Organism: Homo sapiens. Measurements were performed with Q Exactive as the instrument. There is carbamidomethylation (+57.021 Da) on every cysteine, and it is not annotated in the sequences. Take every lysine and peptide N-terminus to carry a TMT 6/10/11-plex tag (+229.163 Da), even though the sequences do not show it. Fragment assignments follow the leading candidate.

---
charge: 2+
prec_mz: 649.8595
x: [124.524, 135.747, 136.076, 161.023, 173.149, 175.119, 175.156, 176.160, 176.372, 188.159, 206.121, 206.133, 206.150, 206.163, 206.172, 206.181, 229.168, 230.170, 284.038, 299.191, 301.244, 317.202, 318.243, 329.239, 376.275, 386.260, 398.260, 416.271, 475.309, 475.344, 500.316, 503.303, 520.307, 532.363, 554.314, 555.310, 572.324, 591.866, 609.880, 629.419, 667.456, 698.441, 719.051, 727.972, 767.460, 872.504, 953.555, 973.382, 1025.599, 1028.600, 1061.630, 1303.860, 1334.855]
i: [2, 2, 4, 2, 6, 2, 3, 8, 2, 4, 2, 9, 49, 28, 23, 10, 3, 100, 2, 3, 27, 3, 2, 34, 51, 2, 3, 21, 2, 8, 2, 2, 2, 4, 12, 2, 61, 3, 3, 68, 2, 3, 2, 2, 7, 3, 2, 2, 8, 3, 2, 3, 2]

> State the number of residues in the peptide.
Residues: 8.

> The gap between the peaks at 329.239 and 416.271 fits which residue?
The residue mass of serine (S) is 87.032, which matches the gap of 87.032.

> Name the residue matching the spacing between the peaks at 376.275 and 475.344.
The spacing comes out at 99.069. That corresponds to valine (V), residue mass 99.068.

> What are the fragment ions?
{"tag ion": 230.170, "a1+": 301.244, "b1+": 329.239, "y1+": 376.275, "b2-H2O+": 398.260, "b2+": 416.271, "a3+": 475.309, "y2+": 475.344, "b3+": 503.303, "y3+": 532.363, "b4-H3PO4+": 572.324, "y4+": 629.419, "y5-H3PO4+": 698.441, "y7-H3PO4+": 872.504}

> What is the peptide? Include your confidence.
VSSS[Phospho]PGVK
Probability correct: 98%

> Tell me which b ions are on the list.
b1, b2 and b3.